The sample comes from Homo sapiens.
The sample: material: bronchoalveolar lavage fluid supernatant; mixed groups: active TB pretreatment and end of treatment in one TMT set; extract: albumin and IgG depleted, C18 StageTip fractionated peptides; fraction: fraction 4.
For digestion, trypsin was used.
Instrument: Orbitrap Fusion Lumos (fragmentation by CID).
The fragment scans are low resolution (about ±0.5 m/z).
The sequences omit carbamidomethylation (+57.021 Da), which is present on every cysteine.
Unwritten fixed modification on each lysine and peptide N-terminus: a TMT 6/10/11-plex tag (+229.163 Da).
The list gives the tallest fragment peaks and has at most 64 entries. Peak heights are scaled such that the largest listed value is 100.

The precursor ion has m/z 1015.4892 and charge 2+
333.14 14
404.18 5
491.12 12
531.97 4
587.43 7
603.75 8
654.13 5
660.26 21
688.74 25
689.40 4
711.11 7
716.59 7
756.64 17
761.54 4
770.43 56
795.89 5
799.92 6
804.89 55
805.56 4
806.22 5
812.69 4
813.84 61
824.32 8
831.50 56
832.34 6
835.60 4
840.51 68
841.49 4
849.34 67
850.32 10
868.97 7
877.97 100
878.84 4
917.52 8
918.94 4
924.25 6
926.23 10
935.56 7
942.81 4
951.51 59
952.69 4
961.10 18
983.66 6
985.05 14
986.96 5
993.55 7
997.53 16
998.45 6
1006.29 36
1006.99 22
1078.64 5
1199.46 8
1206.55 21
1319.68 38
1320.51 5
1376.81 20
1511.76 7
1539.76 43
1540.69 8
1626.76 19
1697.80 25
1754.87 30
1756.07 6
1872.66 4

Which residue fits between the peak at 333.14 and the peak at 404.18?
The distance between the peaks is 71.04, which fits the residue mass of alanine (A), 71.04.

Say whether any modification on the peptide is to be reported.
The answer is no.

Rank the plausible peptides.
KEDSCQLGYSAGPC - 0.99

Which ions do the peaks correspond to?
y3	333.14
y4	404.18
y5	491.12
b1	587.43
y6	654.13
b7 2+	660.26
b8 2+	688.74
y7	711.11
b2	716.59
b9 2+	770.43
b10-H2O 2+	804.89
y8-H2O	806.22
b10 2+	813.84
y8	824.32
b3	831.50
b3 13C	832.34
b11-H2O 2+	840.51
b11 2+	849.34
b12 2+	877.97
b13-H2O 2+	917.52
precursor-H2O 2+	1006.29
b5	1078.64
y11	1199.46
b6	1206.55
b7	1319.68
b7 13C	1320.51
b8	1376.81
a9	1511.76
b9	1539.76
b9 13C	1540.69
b10	1626.76
b11	1697.80
b12	1754.87
b12 13C	1756.07

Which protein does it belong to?
Protein AMBP (AMBP, P02760), residues 227 to 240.

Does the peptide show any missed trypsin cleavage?
Number missed: 1, directly after K1.